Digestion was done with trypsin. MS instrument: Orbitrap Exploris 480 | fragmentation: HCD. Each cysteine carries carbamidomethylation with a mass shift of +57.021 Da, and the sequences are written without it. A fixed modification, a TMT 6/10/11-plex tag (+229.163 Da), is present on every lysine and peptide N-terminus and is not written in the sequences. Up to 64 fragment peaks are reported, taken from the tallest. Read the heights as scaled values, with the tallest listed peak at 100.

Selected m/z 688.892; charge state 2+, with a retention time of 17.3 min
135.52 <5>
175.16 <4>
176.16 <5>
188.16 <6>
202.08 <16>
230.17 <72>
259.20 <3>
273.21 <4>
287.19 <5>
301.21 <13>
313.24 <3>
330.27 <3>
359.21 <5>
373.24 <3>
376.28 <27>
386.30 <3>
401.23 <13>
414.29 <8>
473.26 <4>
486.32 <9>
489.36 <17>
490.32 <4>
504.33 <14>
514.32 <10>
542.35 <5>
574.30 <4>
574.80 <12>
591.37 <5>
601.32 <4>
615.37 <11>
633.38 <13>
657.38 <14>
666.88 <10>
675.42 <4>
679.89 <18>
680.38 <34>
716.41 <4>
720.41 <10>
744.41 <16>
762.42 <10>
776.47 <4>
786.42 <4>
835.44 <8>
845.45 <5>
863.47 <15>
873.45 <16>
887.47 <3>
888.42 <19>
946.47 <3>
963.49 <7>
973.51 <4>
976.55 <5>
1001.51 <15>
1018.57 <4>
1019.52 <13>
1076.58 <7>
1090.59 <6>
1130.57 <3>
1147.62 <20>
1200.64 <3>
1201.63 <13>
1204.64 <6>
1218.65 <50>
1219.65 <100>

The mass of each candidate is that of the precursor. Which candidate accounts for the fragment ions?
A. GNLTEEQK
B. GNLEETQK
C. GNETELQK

A. b and y ions matched in the spectrum: 14 for A, 10 for B and 8 for C.

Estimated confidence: very strong, 99%
Explained peaks: {"y1 +K": 376.28, "y2 +Q": 504.33, "y3 +E": 633.38, "y4 +E": 762.42, "y5 +T": 863.47, "y6 +L": 976.55, "y7 +N": 1090.59, "b1 +G": 287.19, "b2 +N": 401.23, "b3 +L": 514.32, "b4 +T": 615.37, "b5 +E": 744.41, "b6 +E": 873.45, "b7 +Q": 1001.51, "y5-H2O": 845.45, "a1": 259.20, "a2": 373.24, "a3": 486.32, "a5": 716.41, "a7": 973.51, "prec-H2O++": 679.89, "prec-NH3++": 680.38, "intact tag": 230.17}